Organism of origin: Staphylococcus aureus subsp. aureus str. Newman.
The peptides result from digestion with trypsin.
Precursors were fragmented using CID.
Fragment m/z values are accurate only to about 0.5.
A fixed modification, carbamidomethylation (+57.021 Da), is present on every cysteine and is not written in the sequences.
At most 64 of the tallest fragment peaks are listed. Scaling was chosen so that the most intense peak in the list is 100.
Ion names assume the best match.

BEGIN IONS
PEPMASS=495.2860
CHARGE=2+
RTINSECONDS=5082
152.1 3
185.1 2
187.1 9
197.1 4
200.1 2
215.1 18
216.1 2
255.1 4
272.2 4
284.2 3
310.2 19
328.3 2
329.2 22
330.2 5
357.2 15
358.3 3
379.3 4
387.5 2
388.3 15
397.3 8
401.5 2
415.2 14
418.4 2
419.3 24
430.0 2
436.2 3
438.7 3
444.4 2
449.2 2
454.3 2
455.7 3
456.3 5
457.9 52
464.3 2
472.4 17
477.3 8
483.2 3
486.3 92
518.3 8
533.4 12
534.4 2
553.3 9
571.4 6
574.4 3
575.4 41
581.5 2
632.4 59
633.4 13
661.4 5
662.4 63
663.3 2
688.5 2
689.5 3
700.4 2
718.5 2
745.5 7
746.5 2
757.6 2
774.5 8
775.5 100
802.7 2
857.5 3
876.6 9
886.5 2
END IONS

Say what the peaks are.
187.1 → a2
197.1 → b2-18
215.1 → b2
255.1 → y2-17
272.2 → y2
310.2 → b3-18
388.3 → y7^2
397.3 → b4-18
415.2 → b4
419.3 → y3
454.3 → b5-18
472.4 → b5
486.3 → prec-18^2
518.3 → y4
571.4 → b6
575.4 → y5
662.4 → y6
663.3 → y6 isotope
700.4 → b7-18
718.5 → b7
775.5 → y7
876.6 → y8

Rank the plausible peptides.
LTLSGVFSR[Label:13C(6)15N(4)]
Conf.: 99%

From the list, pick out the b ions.
b2, b4, b5, b6 and b7.

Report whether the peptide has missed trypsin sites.
Missed cleavages: none.

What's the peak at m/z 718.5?
Peak m/z 718.5 -> b7: the first 7 residues (LTLSGVF), charge 1+.